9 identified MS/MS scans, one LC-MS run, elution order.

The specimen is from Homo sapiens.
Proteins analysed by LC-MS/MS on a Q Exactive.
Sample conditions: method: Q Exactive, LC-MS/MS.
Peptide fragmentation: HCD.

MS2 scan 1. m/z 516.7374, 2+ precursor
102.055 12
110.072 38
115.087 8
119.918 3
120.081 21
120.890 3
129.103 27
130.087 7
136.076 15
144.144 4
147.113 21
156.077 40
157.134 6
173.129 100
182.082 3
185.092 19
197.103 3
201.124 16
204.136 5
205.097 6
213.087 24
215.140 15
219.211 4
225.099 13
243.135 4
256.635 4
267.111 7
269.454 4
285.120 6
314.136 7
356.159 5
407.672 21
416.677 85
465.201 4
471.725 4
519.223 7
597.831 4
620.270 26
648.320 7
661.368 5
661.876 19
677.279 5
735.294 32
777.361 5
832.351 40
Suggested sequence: SIPDTYAEH
Reliability: 99%
Protein: 2-oxoadipate dehydrogenase complex component E1 (DHTKD1, Q96HY7)
Taxon: Homo sapiens
Precursor neutral mass: 1031.460 Da
What each peak is: a(2)+ 173.129; y(7)++ 416.677; y(1)+ 156.077; y(7)+ 832.351; Imm-H 110.072; y(6)+ 735.294; y(5)+ 620.270; internal PD 213.087; y(7)-H2O++ 407.672; internal PD-CO 185.092; b(2)+ 201.124; Imm-Y 136.076; Imm-E 102.055; y(2)-H2O+ 267.111; y(4)+ 519.223; internal PDT 314.136; y(2)+ 285.120; internal PDTYAE 677.279; y(3)+ 356.159; internal TYAE 465.201

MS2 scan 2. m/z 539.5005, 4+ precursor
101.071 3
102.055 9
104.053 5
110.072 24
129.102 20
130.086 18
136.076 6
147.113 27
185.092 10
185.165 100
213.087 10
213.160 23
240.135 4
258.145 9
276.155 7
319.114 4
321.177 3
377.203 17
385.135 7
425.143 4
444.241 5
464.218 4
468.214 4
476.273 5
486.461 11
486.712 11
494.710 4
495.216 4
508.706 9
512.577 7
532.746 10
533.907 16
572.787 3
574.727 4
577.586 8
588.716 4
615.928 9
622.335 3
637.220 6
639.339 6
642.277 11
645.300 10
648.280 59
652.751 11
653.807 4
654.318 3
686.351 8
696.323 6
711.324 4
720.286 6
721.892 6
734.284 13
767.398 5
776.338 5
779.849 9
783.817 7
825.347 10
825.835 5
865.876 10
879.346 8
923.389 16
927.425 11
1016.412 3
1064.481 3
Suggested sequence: VIPDGDHDLEHC(+57.02)QYVTEK
Reliability: 99%
Protein: Fructose-bisphosphate aldolase B (ALDOB, P05062)
Taxon: Homo sapiens
Precursor neutral mass: 2153.973 Da
What each peak is: a(2)+ 185.165; y(16)+++ 648.280; y(1)+ 147.113; Imm-H 110.072; b(2)+ 213.160; y(1)-H2O+ 129.102; y(1)-NH3+ 130.086; y(3)+ 377.203; y(15)++ 923.389; y(7)+ 927.425; y(16)++++ 486.461; y(16)++++ isotope 486.712; internal PD 213.087; y(14)++ 865.876; y(10)-NH3++ 645.300; y(8)++ 532.746; internal PD-CO 185.092; y(15)+++ 615.928; y(12)++ 779.849; Imm-E 102.055; y(2)-H2O+ 258.145; y(14)+++ 577.586; internal PDGD 385.135; y(2)+ 276.155; Imm-Y 136.076; y(5)+ 639.339; internal PDGDHD 637.220; y(6)+ 767.398; y(4)+ 476.273; y(11)++ 711.324; internal DGDH 425.143; y(10)++ 653.807; y(7)++ 464.218; y(8)+ 1064.481; Imm-Q 101.071

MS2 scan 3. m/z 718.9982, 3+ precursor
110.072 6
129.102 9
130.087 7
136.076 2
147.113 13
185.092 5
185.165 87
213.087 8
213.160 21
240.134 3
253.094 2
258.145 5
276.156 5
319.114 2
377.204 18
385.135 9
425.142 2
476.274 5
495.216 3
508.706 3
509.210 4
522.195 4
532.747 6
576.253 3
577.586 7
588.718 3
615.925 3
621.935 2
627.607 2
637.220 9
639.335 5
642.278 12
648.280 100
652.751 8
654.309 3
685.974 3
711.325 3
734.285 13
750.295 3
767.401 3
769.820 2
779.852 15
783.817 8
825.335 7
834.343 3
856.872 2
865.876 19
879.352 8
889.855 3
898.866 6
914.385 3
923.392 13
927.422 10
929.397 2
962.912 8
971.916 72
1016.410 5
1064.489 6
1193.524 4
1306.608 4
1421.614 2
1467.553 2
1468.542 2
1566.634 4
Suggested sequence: VIPDGDHDLEHC(+57.02)QYVTEK
Reliability: 99%
Protein: Fructose-bisphosphate aldolase B (ALDOB, P05062)
Taxon: Homo sapiens
Precursor neutral mass: 2153.973 Da
What each peak is: y(16)+++ 648.280; a(2)+ 185.165; y(16)++ 971.916; b(2)+ 213.160; y(14)++ 865.876; y(3)+ 377.204; y(12)++ 779.852; y(15)++ 923.392; y(1)+ 147.113; y(7)+ 927.422; y(1)-H2O+ 129.102; internal PDGD 385.135; internal PDGDHD 637.220; y(16)-H2O++ 962.912; internal PD 213.087; y(1)-NH3+ 130.087; y(8)+ 1064.489; y(8)++ 532.747; Imm-H 110.072; y(2)+ 276.156; y(4)+ 476.274; y(2)-H2O+ 258.145; internal PD-CO 185.092; y(5)+ 639.335; y(9)+ 1193.524; internal PDGDH 522.195; y(10)+ 1306.608; y(6)+ 767.401; y(15)+++ 615.925; y(11)++ 711.325; y(15)-H2O++ 914.385; y(17)+++ 685.974; Imm-Y 136.076; internal DH 253.094; internal DGDH 425.142; y(14)-H2O++ 856.872

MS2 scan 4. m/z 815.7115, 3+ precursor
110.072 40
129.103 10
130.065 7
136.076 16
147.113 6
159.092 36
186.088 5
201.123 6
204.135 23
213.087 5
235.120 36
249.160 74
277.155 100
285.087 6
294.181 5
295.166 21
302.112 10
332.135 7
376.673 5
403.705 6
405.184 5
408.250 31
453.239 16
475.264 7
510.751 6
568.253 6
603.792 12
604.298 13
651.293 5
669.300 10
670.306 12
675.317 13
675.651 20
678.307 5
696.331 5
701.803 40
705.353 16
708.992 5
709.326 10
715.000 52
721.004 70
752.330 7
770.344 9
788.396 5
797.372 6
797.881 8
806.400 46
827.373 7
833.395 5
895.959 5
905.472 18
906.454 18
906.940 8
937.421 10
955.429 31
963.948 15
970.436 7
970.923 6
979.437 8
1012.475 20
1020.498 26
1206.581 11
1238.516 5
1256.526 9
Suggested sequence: (+42.01)-NKHPDFATTGQWDVTTERDGK
Reliability: 90%
Protein: Flavin-containing monooxygenase 3 (FMO3, P31513)
Taxon: Homo sapiens
Precursor neutral mass: 2444.113 Da
What each peak is: y(19)+++ 721.004; y(7)+ 806.400; Imm-H 110.072; Imm-W 159.092; y(17)-NH3++ 955.429; y(9)+ 1020.498; y(2)+ 204.135; y(18)+++ isotope 675.651; y(18)++ 1012.475; y(8)+ 905.472; y(8)++ 453.239; y(6)+ 705.353; y(17)++ 963.948; y(10)++ isotope 604.298; y(18)+++ 675.317; y(10)++ 603.792; y(10)+ 1206.581; y(1)-H2O+ 129.103; y(14)++ isotope 797.881; y(4)+ 475.264; y(7)++ 403.705; y(9)++ 510.751; y(14)++ 797.372; y(1)+ 147.113; b(3)-NH3+ 405.184; y(7)-H2O+ 788.396; y(12)++ 696.331

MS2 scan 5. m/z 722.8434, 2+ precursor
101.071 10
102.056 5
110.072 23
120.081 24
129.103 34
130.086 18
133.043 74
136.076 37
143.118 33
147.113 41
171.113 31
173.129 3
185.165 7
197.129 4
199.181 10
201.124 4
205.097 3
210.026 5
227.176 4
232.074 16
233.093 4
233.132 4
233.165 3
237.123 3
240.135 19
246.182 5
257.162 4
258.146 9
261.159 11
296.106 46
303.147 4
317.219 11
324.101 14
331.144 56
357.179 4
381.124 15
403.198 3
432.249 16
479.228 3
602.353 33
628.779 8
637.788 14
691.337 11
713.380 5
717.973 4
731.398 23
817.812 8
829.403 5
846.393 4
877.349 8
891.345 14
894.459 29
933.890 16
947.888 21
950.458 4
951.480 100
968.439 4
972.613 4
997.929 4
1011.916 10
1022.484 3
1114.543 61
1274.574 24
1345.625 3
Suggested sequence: VAC(+57.02)YGYEGIDAVK
Reliability: 99%
Protein: Eukaryotic translation initiation factor 2 subunit 1 (EIF2S1, P05198)
Taxon: Homo sapiens
Precursor neutral mass: 1443.672 Da
What each peak is: y(9)+ 951.480; Imm-C(cam) 133.043; y(10)+ 1114.543; b(3)+ 331.144; internal C(+57.02)Y-CO 296.106; y(1)+ 147.113; Imm-Y 136.076; y(1)-H2O+ 129.103; y(6)+ 602.353; a(2)+ 143.118; b(2)+ 171.113; y(8)+ 894.459; y(11)+ 1274.574; y(7)+ 731.398; y(1)-NH3+ 130.086; y(4)+ 432.249; internal AC(+57.02) 232.074; internal C(+57.02)YG 381.124; y(11)++ 637.788; internal C(+57.02)Y 324.101; y(3)+ 317.219; y(11)-H2O++ 628.779; y(2)+ 246.182; y(7)-H2O+ 713.380; Imm-E 102.056; a(3)+ 303.147; internal GIDA 357.179

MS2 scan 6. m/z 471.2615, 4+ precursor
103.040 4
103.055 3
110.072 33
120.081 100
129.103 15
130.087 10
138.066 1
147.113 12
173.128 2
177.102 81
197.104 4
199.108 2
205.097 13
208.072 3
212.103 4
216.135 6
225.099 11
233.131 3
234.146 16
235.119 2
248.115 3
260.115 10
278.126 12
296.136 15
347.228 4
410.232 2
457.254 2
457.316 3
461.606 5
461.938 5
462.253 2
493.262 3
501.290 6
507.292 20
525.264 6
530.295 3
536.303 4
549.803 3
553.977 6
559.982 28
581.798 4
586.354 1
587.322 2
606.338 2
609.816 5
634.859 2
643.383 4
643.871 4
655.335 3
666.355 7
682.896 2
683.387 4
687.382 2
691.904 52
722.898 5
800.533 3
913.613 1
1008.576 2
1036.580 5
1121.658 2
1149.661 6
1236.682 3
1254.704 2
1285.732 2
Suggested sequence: GFASHPNEELLRALISK
Reliability: 99%
Protein: Microsomal triglyceride transfer protein large subunit (MTTP, P55157)
Taxon: Homo sapiens
Precursor neutral mass: 1881.017 Da
What each peak is: Imm-F 120.081; a(2)+ 177.102; y(12)++ 691.904; Imm-H 110.072; y(15)+++ 559.982; y(13)+++ 507.292; y(2)+ 234.146; internal ASH 296.136; y(1)-H2O+ 129.103; b(2)+ 205.097; internal ASH-H2O 278.126; y(1)+ 147.113; internal SH 225.099; y(1)-NH3+ 130.087; y(2)-H2O+ 216.135; y(12)+++ isotope 461.938; y(12)+++ 461.606; y(11)++ 643.383; y(14)+++ 536.303; y(12)-NH3++ 683.387; y(3)+ 347.228; internal SH-CO 197.104; internal PN 212.103; y(8)++ 457.316; y(7)+ 800.533; y(12)-H2O++ 682.896; y(11)-NH3++ 634.859; internal HP 235.119; y(11)+ 1285.732; y(10)++ 586.354; y(8)+ 913.613

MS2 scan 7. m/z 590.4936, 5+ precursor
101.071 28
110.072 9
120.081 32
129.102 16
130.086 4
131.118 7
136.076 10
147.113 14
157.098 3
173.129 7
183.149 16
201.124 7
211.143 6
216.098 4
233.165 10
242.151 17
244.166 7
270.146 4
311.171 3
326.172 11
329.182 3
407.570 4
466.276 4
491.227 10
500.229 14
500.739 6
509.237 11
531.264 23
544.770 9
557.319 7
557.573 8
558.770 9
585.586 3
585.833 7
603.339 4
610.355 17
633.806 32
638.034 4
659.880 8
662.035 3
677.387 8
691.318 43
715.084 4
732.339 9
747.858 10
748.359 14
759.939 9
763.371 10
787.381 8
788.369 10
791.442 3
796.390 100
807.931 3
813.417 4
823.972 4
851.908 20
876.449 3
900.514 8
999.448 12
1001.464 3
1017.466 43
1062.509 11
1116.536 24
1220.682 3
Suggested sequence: FLTHGESSTGVLQPLDGFGELC(+57.02)HRYK
Reliability: 90%
Protein: Alanine--glyoxylate aminotransferase (AGXT, P21549)
Taxon: Homo sapiens
Precursor neutral mass: 2947.432 Da
What each peak is: y(13)++ 796.390; b(10)+ 1017.466; y(11)++ 691.318; Imm-F 120.081; y(10)++ 633.806; Imm-Q 101.071; b(11)+ 1116.536; y(13)+++ 531.264; y(14)-NH3++ 851.908; internal LQ 242.151; y(1)-H2O+ 129.102; internal PL-CO 183.149; y(1)+ 147.113; b(10)-H2O++ 500.229; y(12)++ isotope 748.359; b(10)-H2O+ 999.448; y(8)+ 1062.509; b(10)++ 509.237; internal PLD 326.172; Imm-Y 136.076; a(2)+ 233.165; y(5)+ 763.371; y(12)++ 747.858; Imm-H 110.072; b(11)++ 558.770; y(13)-H2O++ 787.381; internal PL 211.143; y(3)+ 466.276; y(4)+ 603.339; y(1)-NH3+ 130.086; y(6)+ 876.449; internal GV 157.098

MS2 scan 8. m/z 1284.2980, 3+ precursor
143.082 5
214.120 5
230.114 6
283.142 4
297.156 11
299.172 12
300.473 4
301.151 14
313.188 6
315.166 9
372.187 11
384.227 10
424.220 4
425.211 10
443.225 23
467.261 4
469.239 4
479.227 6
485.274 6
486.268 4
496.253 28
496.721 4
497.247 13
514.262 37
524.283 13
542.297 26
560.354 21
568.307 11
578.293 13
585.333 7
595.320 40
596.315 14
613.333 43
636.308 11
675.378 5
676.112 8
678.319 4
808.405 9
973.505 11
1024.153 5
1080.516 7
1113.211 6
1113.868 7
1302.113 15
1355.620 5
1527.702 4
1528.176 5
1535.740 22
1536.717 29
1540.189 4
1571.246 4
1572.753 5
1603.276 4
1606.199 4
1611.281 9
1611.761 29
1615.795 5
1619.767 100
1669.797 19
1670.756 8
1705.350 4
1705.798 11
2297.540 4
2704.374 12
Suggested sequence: AAATQAVPAPNQQPEVFC(+57.02)NQIFINNEWHDAVSRK
Reliability: 90%
Protein: Aldehyde dehydrogenase, mitochondrial (ALDH2, P05091)
Taxon: Homo sapiens
Precursor neutral mass: 3849.872 Da
What each peak is: y(27)++ 1619.767; b(7)+ 613.333; b(7)-H2O+ 595.320; b(6)+ 514.262; b(6)-H2O+ 496.253; b(5)+ 443.225; y(25)++ 1535.740; y(5)+ 560.354; y(21)++ 1302.113; b(7)-NH3+ 596.315; internal ATQ 301.151; internal QAV 299.172; b(4)-H2O+ 297.156; internal AATQ 372.187; internal PAPNQQ 636.308; b(5)-H2O+ 425.211; y(13)++ 808.405; b(4)+ 315.166; y(27)-NH3++ 1611.281; a(7)+ 585.333; internal TQ 230.114; b(2)+ 143.082; b(3)+ 214.120; y(13)+ 1615.795; y(11)+ 1355.620; y(6)+ 675.378; internal APN 283.142; y(11)++ 678.319; y(26)++ 1571.246; a(6)+ 486.268

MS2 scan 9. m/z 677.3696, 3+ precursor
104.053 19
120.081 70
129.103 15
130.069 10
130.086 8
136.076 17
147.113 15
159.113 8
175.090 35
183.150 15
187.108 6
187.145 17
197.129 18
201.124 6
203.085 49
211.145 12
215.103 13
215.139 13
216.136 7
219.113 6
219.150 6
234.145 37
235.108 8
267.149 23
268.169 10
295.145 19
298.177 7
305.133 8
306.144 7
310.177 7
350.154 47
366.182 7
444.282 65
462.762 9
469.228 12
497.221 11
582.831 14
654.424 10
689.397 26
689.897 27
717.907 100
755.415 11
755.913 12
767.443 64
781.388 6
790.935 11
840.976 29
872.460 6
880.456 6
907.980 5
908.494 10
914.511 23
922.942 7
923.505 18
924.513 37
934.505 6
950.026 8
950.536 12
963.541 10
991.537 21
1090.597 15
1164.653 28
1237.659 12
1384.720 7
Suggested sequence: MAFFVGPGNRLGEPIPISK
Reliability: 99%
Protein: Fumarylacetoacetase (FAH, P16930)
Taxon: Homo sapiens
Precursor neutral mass: 2029.087 Da
What each peak is: y(14)++ 717.907; Imm-F 120.081; y(4)+ 444.282; y(15)++ 767.443; b(2)+ 203.085; b(3)+ 350.154; y(2)+ 234.145; a(2)+ 175.090; y(16)++ 840.976; y(13)++ isotope 689.897; y(13)++ 689.397; internal FF-CO 267.149; y(17)++ 914.511; internal FF 295.145; Imm-M 104.053; y(1)+ 147.113; internal PI-CO 183.150; y(1)-H2O+ 129.103; a(4)+ 469.228; internal PI 211.145; y(18)++ isotope 950.536; b(4)+ 497.221; y(6)+ 654.424; y(18)++ 950.026; y(1)-NH3+ 130.086; internal PIS 298.177; y(2)-H2O+ 216.136; internal AFF 366.182; internal AF 219.113; internal IS 201.124